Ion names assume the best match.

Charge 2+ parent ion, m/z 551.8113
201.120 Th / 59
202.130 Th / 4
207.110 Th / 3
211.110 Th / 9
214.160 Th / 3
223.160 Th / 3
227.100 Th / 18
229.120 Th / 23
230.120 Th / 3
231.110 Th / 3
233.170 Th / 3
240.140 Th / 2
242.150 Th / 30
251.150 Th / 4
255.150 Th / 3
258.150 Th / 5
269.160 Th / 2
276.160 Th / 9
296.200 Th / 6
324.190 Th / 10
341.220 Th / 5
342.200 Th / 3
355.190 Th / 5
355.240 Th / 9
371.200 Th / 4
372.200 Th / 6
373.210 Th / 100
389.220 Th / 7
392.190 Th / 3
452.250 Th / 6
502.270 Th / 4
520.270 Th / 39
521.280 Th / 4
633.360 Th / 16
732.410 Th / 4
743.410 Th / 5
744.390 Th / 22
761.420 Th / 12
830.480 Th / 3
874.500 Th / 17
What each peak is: 201.12 = a2+, 211.11 = b2-H2O+, 229.12 = b2+, 242.15 = int IQ, 258.15 = y2-H2O+, 276.16 = y2+, 324.19 = b3-H2O+, 341.22 = int VIQ, 342.20 = b3+, 373.21 = y3+, 389.22 = int QLF, 452.25 = b4-H2O+, 502.27 = y4-H2O+, 520.27 = y4+, 633.36 = y5+, 743.41 = y6-H2O+, 744.39 = y6-NH3+, 761.42 = y6+, 874.50 = y7+
Suggested sequence: EVIQLFPEK (0.99)
PTMs: none; Precursor error: +0.9 ppm; Share of listed intensity explained: 80%; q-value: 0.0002; Source protein: Apoptosis-inducing factor 1, mitochondrial (Aifm1, Q9JM53); Taxon: Rattus norvegicus; Measured neutral mass: 1101.608 Da; Order not fixed by the main ion series: E1-V2, E8-K9

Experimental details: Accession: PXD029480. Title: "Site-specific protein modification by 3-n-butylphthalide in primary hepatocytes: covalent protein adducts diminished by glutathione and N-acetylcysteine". This sample is of Rattus norvegicus origin. Proteins were proteolysed with trypsin. Which instrument? Q Exactive HF-X.